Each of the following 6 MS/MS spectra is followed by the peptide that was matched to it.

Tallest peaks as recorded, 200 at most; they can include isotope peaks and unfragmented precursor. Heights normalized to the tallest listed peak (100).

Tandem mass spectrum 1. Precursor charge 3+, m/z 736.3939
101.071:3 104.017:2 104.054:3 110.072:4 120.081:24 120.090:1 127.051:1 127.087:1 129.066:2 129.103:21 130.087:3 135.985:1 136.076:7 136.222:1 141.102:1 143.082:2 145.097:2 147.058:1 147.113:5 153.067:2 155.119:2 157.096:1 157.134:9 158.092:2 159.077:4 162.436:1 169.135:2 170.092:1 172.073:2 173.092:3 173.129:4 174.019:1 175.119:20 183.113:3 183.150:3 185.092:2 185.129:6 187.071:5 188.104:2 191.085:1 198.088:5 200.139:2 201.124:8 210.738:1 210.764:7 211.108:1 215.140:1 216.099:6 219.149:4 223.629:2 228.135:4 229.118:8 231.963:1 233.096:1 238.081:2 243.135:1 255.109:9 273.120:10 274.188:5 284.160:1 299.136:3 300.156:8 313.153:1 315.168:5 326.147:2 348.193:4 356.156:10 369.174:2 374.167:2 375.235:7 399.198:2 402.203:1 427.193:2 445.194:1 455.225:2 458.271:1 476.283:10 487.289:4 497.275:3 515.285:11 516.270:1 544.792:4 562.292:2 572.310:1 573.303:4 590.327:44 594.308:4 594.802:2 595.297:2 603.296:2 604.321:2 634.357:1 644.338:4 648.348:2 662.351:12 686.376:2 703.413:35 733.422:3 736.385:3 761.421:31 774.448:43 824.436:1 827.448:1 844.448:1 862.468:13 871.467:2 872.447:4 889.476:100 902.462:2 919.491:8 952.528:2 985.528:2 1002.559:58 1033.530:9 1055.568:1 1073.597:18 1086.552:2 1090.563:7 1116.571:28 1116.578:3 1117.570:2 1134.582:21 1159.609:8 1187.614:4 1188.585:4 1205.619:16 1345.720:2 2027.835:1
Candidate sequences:
1) KADSIFVTGNTAIDALNTTVR - 99%
Matched intensity: 80%
Bonds covered: 19 of 20
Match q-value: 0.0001
Taxon: Bacillus subtilis
Marked peaks: y1 175.119 | y2 274.188 | y3 375.235 | y4 476.283 | y5 590.327 | y6 703.413 | y7 774.448 | y8 889.476 | y9 1002.559 | y10 1073.597 | y13 1345.720 | b2 200.139 | b3 315.168 | b4 402.203 | b5 515.285 | b6 662.351 | b7 761.421 | b8 862.468 | b9 919.491 | b10 1033.530 | b11 1134.582 | b12 1205.619 | y1-NH3 158.092 | y4-H2O 458.271 | y5-NH3 573.303 | y8-H2O 871.467 | y8-NH3 872.447 | y9-NH3 985.528 | b2-NH3 183.113 | b5-H2O 497.275 | b6-H2O 644.338 | b9-NH3 902.462 | b11-H2O 1116.571 | b12-H2O 1187.614 | b12-NH3 1188.585 | b12-H2O++ 594.308 | b12-NH3++ 594.802 | a5 487.289 | a6 634.357 | a7 733.422 | int(TA-CO) 145.097 | int(AI-CO) 157.134 | int(TG) 159.077 | int(GN) 172.073 | int(TA) 173.092 | int(SI-CO) 173.129 | int(AI) 185.129 | int(AD) 187.071 | int(NT-CO) 188.104 | int(NT-H2O) 198.088 | int(SI) 201.124 | int(NT) 216.099 | int(LN) 228.135 | int(ID) 229.118 | int(TGN-H2O) 255.109 | int(TGN) 273.120 | int(AID) 300.156 | int(SIF) 348.193 | int(TGNT) 374.167 | imm. F 120.081 | b11-H2O 13C 1117.570

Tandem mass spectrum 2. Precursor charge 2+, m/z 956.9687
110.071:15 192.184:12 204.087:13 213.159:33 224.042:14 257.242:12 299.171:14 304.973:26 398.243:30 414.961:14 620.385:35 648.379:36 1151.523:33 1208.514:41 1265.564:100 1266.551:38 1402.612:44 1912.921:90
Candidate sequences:
1) VLGQLHGGPSSC[+71.0371]SATGTNR - 90%
Taxon: Achromobacter lyticus
Marked peaks: y11 1151.523 | y12 1208.514 | y13 1265.564 | y14 1402.612 | b2 213.159 | b4 398.243 | b6 648.379 | a6 620.385 | precursor 1912.921 | int(LGQ) 299.171 | imm. H 110.071

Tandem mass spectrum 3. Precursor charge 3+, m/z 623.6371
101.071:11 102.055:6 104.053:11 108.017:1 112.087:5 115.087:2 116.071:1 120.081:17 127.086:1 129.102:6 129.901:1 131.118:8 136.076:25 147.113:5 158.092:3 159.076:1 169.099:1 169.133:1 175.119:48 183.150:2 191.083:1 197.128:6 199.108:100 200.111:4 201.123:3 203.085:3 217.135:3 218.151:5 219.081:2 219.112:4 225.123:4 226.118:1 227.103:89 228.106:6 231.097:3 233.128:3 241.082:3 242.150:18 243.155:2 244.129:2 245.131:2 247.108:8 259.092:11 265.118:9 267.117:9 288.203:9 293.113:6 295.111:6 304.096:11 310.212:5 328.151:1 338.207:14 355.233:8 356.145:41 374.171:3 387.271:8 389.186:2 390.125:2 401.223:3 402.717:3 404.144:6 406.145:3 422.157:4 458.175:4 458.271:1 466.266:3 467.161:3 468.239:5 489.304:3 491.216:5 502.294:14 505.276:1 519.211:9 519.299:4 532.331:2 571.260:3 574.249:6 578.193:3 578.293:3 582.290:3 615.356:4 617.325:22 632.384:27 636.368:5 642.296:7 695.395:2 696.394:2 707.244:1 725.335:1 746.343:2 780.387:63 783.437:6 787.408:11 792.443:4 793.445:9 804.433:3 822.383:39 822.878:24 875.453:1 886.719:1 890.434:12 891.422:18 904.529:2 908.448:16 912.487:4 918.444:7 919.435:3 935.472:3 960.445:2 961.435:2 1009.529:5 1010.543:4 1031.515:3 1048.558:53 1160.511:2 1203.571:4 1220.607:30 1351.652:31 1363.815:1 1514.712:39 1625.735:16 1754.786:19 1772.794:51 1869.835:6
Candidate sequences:
1) M[+15.9949]FYLAM[+15.9949]APEFFGTIAK - 90%
Matched intensity: 11%
Bonds covered: 11 of 15
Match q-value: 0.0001
Taxon: Bacillus subtilis
Marked peaks: y1 147.113 | y2 218.151 | y5 489.304 | y6 636.368 | y7 783.437 | y8 912.487 | y9 1009.529 | y9++ 505.276 | b2 295.111 | b3 458.175 | b4 571.260 | b5 642.296 | y1-H2O 129.102 | y2-NH3 201.123 | b6-CH4SO 725.335 | a2 267.117 | imm. E 102.055 | imm. M 104.053 | imm. F 120.081 | imm. Y 136.076

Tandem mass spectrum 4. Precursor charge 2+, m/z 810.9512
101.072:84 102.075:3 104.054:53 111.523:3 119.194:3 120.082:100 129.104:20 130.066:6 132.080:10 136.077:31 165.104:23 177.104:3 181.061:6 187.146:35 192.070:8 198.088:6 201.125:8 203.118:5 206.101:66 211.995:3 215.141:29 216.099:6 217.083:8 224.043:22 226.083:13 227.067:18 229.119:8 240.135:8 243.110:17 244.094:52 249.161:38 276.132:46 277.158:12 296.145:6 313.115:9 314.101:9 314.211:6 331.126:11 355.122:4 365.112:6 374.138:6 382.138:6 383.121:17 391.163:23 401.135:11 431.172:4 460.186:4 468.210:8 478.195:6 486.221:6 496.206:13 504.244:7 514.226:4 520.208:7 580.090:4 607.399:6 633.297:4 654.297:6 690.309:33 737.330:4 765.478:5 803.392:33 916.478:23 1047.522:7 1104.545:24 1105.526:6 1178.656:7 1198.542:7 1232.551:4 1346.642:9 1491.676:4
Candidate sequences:
1) TIVENGEIGTPHLLK - 90%
Matched intensity: 9%
Bonds covered: 4 of 14
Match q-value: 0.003
Taxon: Bacillus subtilis
Marked peaks: y5 607.399 | y11 1178.656 | b2 215.141 | b3 314.211 | y1-H2O 129.104 | a2 187.146

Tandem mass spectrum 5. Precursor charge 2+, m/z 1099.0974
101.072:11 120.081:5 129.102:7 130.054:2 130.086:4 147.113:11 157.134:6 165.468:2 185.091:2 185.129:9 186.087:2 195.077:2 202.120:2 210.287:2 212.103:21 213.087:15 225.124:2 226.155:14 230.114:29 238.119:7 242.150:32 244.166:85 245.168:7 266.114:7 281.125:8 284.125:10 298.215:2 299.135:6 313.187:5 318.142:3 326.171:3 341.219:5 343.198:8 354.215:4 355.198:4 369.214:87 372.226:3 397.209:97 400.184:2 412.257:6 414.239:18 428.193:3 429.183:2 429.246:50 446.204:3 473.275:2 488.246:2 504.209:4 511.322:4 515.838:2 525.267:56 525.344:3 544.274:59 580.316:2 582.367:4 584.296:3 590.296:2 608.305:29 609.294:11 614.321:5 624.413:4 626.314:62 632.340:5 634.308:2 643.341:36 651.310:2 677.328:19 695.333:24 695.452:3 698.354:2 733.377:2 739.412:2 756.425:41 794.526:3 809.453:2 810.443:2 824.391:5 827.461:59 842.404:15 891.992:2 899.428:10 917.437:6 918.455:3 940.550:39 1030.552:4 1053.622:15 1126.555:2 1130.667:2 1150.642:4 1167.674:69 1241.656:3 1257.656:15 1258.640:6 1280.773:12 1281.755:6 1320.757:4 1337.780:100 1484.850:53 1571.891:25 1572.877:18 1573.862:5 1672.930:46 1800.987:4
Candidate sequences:
1) [-17.0265]-QTALQTSFGINLLALVDGQPK - 99%
Matched intensity: 88%
Bonds covered: 19 of 20
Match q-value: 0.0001
Taxon: Bacillus subtilis
Marked peaks: y1 147.113 | y2 244.166 | y3 372.226 | y4 429.246 | y5 544.274 | y6 643.341 | y7 756.425 | y8 827.461 | y9 940.550 | y10 1053.622 | y11 1167.674 | y13 1337.780 | y14 1484.850 | y15 1571.891 | y16 1672.930 | y17 1800.987 | b2 213.087 | b3 284.125 | b4 397.209 | b5 525.267 | b6 626.314 | b9 917.437 | b12 1257.656 | y1-H2O 129.102 | y1-NH3 130.086 | y2-H2O 226.155 | y3-H2O 354.215 | y3-NH3 355.198 | y8-H2O 809.453 | y8-NH3 810.443 | y11-NH3 1150.642 | y13-NH3 1320.757 | y17-H2O++ 891.992 | b2-H2O 195.077 | b3-H2O 266.114 | b6-H2O 608.305 | b6-NH3 609.294 | b7-H2O 695.333 | b8-H2O 842.404 | b9-H2O 899.428 | b11-H2O 1126.555 | a2 185.091 | a4 369.214 | int(AL-CO) 157.134 | int(AL) 185.129 | int(GQ) 186.087 | int(QT-CO) 202.120 | int(QT-H2O) 212.103 | int(QT) 230.114 | int(LQ) 242.150 | int(LLA) 298.215 | int(ALQ) 313.187 | int(INL) 341.219 | int(LQT) 343.198 | int(VDGQ) 400.184 | int(NLLA) 412.257 | int(TALQ) 414.239 | imm. Q 101.072 | imm. F 120.081 | y2 13C 245.168

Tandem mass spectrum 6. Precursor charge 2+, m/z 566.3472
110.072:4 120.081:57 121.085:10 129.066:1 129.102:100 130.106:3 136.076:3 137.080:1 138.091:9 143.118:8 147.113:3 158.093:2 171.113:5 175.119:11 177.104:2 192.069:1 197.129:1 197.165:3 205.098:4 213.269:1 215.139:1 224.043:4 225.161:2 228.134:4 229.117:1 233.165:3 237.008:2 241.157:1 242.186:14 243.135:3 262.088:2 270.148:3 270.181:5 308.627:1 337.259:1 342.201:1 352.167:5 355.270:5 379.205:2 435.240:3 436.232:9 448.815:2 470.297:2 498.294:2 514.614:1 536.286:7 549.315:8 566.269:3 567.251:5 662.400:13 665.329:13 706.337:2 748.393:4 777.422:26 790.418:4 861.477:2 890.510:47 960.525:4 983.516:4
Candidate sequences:
1) LKIDLIGGFR - 99%
Matched intensity: 52%
Bonds covered: 7 of 9
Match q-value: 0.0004
Taxon: Bacillus subtilis
Marked peaks: y1 175.119 | y3 379.205 | y4 436.232 | y5 549.315 | y6 662.400 | y7 777.422 | y8 890.510 | b2 242.186 | b3 355.270 | b4 470.297 | y1-NH3 158.093 | b2-NH3 225.161 | b3-H2O 337.259 | int(IG-CO) 143.118 | int(IG) 171.113 | int(GF-CO) 177.104 | int(GF) 205.098 | int(IGG) 228.134 | int(ID) 229.117 | int(IDL) 342.201 | imm. F 120.081 | imm. F 13C 121.085

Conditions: This sample is of Bacillus subtilis subsp. subtilis str. 168 origin. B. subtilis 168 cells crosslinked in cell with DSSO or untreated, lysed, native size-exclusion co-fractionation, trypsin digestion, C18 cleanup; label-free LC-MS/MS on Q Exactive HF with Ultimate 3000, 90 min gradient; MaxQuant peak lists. The proteins were cleaved with trypsin.